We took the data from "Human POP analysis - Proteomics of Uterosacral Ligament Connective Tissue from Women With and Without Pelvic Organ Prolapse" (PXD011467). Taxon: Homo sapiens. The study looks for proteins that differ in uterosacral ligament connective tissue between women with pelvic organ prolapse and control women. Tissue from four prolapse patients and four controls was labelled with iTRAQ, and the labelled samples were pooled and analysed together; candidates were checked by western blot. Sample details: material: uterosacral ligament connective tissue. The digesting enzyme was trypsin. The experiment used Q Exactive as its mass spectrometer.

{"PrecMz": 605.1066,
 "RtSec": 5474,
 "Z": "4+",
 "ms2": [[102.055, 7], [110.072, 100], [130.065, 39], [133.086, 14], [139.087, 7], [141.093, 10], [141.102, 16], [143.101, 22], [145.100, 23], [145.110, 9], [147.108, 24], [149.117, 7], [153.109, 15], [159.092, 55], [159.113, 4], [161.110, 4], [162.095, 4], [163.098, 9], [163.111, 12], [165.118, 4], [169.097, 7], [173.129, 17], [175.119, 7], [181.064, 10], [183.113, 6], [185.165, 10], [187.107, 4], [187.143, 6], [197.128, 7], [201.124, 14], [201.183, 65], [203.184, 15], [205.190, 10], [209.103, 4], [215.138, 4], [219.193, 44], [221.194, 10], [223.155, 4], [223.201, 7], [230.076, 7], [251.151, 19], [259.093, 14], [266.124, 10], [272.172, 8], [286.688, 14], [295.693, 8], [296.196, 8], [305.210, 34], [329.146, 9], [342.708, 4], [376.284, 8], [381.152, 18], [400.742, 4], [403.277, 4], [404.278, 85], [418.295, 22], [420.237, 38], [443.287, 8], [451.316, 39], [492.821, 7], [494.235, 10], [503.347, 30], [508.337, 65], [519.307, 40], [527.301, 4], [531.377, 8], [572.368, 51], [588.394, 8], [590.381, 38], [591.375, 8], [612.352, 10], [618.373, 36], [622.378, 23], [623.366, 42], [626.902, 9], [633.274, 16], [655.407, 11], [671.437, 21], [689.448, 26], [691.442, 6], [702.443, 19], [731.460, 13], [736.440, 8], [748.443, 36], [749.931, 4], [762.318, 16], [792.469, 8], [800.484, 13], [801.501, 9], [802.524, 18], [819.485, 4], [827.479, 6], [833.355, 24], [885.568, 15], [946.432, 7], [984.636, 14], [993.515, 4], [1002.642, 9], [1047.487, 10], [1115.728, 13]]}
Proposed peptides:
- [iTRAQ8plex]-VVSVLTVLHQDWLN[Deamidated]GK[iTRAQ8plex], probability 0.98
Modifications: an iTRAQ 8-plex tag on the N-terminus, deamidation on N14 and an iTRAQ 8-plex tag on K16; Calculated mass: 2416.3940 Da; Precursor error: +1.4 ppm; Explained intensity: 43%; Stretches of unproven order: T6-V7, Q10-D11
Marked peaks: 110.072 -> immonium H | 404.278 -> b1 | 508.337 -> y2 | 159.092 -> immonium W | 572.368 -> b3-H2O | 623.366 -> y3 | 451.316 -> y1 | 590.381 -> b3 | 748.443 -> b11^2 | 305.210 -> whole tag | 503.347 -> b2 | 689.448 -> b4 | 671.437 -> b4-H2O | 381.152 -> internal HQD | 802.524 -> b5 | 885.568 -> b6-H2O | 984.636 -> b7-H2O | 1115.728 -> b8 | 494.235 -> internal LHQD | 626.902 -> b9^2 | 1002.642 -> b7 | 376.284 -> a1 | 736.440 -> y4